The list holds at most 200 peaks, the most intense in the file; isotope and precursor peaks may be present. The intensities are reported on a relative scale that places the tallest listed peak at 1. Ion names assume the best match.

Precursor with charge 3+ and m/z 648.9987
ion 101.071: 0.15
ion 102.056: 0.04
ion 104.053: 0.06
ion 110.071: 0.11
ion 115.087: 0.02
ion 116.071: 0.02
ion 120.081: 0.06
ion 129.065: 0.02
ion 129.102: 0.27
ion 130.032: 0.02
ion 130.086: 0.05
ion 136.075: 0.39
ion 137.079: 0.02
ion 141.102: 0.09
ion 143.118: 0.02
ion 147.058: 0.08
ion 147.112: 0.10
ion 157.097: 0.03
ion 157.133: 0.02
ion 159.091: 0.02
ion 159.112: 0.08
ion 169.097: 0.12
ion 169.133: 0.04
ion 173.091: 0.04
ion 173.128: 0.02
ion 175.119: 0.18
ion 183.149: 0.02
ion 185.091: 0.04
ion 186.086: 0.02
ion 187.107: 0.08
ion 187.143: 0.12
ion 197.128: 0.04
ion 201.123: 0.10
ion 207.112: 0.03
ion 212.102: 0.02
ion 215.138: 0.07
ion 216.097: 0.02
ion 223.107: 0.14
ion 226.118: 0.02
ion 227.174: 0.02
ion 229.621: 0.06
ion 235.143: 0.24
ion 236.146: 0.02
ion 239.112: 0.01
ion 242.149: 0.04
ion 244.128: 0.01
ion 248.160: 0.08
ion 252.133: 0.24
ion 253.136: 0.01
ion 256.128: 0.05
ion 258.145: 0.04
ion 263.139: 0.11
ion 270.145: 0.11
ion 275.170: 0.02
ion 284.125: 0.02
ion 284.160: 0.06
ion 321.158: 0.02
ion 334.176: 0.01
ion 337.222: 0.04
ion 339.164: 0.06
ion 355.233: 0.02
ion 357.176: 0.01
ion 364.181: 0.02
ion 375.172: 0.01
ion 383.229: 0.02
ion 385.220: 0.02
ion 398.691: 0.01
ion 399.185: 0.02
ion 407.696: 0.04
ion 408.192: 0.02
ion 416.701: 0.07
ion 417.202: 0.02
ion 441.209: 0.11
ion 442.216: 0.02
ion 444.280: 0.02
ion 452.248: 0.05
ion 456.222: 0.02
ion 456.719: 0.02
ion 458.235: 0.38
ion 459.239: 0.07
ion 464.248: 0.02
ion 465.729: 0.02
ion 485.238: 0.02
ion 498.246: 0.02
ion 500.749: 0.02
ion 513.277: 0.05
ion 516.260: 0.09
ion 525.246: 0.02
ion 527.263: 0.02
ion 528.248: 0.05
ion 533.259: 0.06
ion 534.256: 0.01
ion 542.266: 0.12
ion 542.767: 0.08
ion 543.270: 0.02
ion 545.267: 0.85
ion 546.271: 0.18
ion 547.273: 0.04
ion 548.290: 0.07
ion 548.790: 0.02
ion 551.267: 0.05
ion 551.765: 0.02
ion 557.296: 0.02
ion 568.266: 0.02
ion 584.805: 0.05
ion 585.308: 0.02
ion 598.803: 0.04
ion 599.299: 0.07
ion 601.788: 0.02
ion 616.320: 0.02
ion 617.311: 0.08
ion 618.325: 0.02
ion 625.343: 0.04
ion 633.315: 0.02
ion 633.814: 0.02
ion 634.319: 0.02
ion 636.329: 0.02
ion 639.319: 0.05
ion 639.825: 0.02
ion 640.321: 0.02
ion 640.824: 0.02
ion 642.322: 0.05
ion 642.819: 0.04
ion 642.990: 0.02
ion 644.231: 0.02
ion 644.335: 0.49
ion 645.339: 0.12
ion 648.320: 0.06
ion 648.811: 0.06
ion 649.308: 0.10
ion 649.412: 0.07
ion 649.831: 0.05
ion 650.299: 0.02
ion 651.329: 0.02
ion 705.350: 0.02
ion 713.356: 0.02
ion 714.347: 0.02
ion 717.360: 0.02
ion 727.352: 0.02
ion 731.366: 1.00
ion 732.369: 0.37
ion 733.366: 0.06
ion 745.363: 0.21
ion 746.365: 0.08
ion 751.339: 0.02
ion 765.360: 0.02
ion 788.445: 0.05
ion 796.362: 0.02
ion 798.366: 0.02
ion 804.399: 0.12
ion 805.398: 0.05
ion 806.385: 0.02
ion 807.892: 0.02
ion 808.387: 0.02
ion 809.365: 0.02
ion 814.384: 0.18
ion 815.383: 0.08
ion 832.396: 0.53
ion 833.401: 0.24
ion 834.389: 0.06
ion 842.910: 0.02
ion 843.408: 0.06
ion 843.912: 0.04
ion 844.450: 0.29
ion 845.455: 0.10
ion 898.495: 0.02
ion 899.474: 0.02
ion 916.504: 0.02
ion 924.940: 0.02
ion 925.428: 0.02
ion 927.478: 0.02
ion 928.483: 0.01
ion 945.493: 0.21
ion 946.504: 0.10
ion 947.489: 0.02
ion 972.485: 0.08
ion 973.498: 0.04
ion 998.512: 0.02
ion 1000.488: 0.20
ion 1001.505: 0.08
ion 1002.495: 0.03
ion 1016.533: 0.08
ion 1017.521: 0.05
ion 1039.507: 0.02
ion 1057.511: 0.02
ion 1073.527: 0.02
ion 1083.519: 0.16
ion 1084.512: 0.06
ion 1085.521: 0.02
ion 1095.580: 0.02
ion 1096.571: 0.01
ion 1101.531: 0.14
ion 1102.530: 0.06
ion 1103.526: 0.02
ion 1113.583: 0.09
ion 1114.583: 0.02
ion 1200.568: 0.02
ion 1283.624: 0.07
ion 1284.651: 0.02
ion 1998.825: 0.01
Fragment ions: {"175.119": "y1 +R", "458.235": "y4 +PGE", "229.621": "y4(2+)", "545.267": "y5 +S", "644.335": "y6 +V", "731.366": "y7 +S", "844.450": "y8 +L", "945.493": "y9 +T", "1016.533": "y10 +A", "1113.583": "y11 +P", "557.296": "y11(2+)", "745.363": "b6", "832.396": "b7 +S", "1000.488": "b9 +PA", "1101.531": "b10 +T", "441.209": "y4-17", "527.263": "y5-18", "528.248": "y5-17", "713.356": "y7-18", "714.347": "y7-17", "357.176": "y7-18(2+)", "927.478": "y9-18", "464.248": "y9-18(2+)", "998.512": "y10-18", "1095.580": "y11-18", "548.290": "y11-18(2+)", "727.352": "b6-18", "814.384": "b7-18", "1083.519": "b10-18", "1283.624": "b12-18", "258.145": "a2", "717.360": "a6", "972.485": "a9", "1073.527": "a10", "642.990": "precursor-18(3+)", "141.102": "internal-PA-28", "157.097": "internal-SP-28", "159.112": "internal-SV-28", "169.097": "internal-PA", "173.091": "internal-AT", "173.128": "internal-LS-28", "185.091": "internal-SP", "187.107": "internal-SV", "187.143": "internal-TL-28", "197.128": "internal-TL-18", "201.123": "internal-LS", "215.138": "internal-TL", "216.097": "internal-QS", "252.133": "internal-PAT-18", "256.128": "internal-SPA", "270.145": "internal-PAT", "284.125": "internal-PGE", "284.160": "internal-VSP", "383.229": "internal-PATL", "101.071": "immonium Q", "102.056": "immonium E", "104.053": "immonium M", "253.136": "internal-PAT-18 13C", "442.216": "y4-17 13C", "459.239": "y4 13C", "546.271": "y5 13C", "547.273": "y5 13C2", "548.790": "y11-18(2+) 13C", "645.339": "y6 13C", "732.369": "y7 13C", "733.366": "y7 13C2", "746.365": "b6 13C", "815.383": "b7-18 13C", "833.401": "b7 13C", "845.455": "y8 13C", "928.483": "y9-18 13C", "946.504": "y9 13C", "1102.530": "b10 13C", "1103.526": "b10 13C2", "1114.583": "y11 13C"}
ID: [Carbamyl]-EIVMTQSPATLSVSPGER (fairly high)
Mods: carbamylation on the N-terminus
Error: +6.2 ppm
Bond coverage: 10 of 17

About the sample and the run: Organism of origin: Homo sapiens. Sample details: material: ejaculated spermatozoa. Fragmentation method: HCD.